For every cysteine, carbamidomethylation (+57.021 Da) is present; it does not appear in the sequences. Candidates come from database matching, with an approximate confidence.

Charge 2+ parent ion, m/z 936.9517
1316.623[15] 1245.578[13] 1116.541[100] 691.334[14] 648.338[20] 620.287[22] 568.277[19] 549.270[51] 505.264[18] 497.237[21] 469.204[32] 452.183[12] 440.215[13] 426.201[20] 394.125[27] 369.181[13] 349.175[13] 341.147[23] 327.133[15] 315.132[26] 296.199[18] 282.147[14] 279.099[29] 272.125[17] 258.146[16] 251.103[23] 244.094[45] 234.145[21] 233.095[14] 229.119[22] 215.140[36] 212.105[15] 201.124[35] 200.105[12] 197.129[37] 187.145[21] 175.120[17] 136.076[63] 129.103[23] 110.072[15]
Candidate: LTVDGAAEPNEQVCLEK
Probability correct: 90%
PTMs: only the fixed ones
Calculated monoisotopic mass: 1871.8935 Da
Intensity explained: 54%
Bonds covered: 6 of 16
Precursor neutral mass: 1871.889 Da
Stretches of unproven order: L1-T2, V3-A6, P9-Q12, C14-K17
Identified fragments: y4 549.270, y5 648.338, y9 1116.541, y10 1245.578, y11 1316.623, b2 215.140, y1-H2O 129.103, y2-H2O 258.146, b2-H2O 197.129, b3-H2O 296.199, a2 187.145, int GAA 200.105, int DGA 244.094, int VDG 272.125, int DGAA 315.132, int EPN 341.147, int PNEQ 469.204, int PNEQV 568.277

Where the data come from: The biological source of the sample is Neurospora crassa. Conditions of this sample: strain: FGSC 2489; genotype: wild type; medium: Vogel's salts, pre-grown on 2% sucrose; treatment: cellobiose; dose: 0.5%; time: 2 minute. Proteins were proteolysed with trypsin. Data were collected on Q Exactive.